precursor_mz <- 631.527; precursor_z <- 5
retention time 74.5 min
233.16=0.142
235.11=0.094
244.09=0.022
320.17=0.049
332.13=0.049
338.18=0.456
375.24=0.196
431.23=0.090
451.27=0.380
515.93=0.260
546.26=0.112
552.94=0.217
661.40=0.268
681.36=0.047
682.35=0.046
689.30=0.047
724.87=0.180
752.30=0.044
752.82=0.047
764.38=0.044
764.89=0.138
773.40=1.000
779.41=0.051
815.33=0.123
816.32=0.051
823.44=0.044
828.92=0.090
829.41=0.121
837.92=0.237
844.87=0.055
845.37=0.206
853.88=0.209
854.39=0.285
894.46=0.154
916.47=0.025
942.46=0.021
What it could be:
1. SIHIPLLDQDSFIEPSGNHNVPRPDSIR (0.90)
Modified residues: none
Matched intensity: 68%
Order not shown by the fragments: S1-H3, P5-L6, L7-F12, G17-D25, S26-R28
Assignments: 235.11 = internal-SF, 244.09 = internal-DQ, 320.17 = b3-H2O, 338.18 = b3, 375.24 = y3, 451.27 = b4, 515.93 = y14+++, 661.40 = b6, 681.36 = y12++, 724.87 = y13++, 764.38 = y14-H2O++, 764.89 = y14-NH3++, 773.40 = y14++, 823.44 = y7-NH3, 828.92 = y15-H2O++, 829.41 = y15-NH3++, 837.92 = y15++, 894.46 = y16++, 916.47 = b17-H2O++

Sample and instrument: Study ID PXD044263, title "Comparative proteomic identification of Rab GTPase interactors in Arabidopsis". The sample was sourced from Arabidopsis thaliana. Recorded for this sample: strain: Col-0; material: roots; treatment: naphthyl acetic acid; dose: 5 µM; time: 3 days after treatment (17 days growth); medium: 0.3x Murashige and Skoog, 1% sucrose, liquid; extract: anti-GFP co-immunoprecipitation of crosslinked microsomes. Cleavage enzyme: trypsin. Mass spectrometer used: Q Exactive.